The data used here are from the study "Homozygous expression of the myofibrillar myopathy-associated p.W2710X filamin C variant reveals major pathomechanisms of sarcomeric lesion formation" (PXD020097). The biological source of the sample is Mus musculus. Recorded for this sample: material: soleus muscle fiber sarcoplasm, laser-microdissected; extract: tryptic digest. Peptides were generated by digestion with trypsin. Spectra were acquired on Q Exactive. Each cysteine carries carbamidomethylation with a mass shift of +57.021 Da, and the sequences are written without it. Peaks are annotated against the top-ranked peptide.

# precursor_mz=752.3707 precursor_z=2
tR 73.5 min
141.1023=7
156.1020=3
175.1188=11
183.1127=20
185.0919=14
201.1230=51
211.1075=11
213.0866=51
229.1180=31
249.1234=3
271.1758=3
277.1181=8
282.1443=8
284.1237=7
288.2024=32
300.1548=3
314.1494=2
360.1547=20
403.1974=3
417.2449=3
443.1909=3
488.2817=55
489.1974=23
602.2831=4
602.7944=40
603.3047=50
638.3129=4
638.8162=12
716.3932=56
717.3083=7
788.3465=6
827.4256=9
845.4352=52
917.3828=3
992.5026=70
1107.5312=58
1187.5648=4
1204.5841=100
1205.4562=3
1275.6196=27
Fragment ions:
175.1188 y1 +R
288.2024 y2 +L
417.2449 y3 +E
488.2817 y4 +A
603.3047 y5 +D
716.3932 y6 +L
845.4352 y7 +E
992.5026 y8 +F
1107.5312 y9 +D
1204.5841 y10 +P
602.7944 y10++
1275.6196 y11 +A
638.3129 y11++
229.1180 b2 +EV
300.1548 b3 +A
788.3465 b7
271.1758 y2-NH3
827.4256 y7-H2O
1187.5648 y10-NH3
211.1075 b2-H2O
282.1443 b3-H2O
201.1230 a2
185.0919 int(PD-CO)
213.0866 int(PD)
249.1234 int(FE-CO)
277.1181 int(FE)
284.1237 int(APD)
360.1547 int(PDF)
489.1974 int(PDFE)
602.2831 int(PDFEL)
717.3083 int(PDFELD)
Suggested sequence: EVAPDFELDAELR
Reliability: high
Modified residues: none | Share of listed intensity explained: 94% | Backbone bonds with an ion: 11 of 12 | Species: Mus musculus | Neutral mass: 1502.727 Da | Order not fixed by the main ion series: E1-V2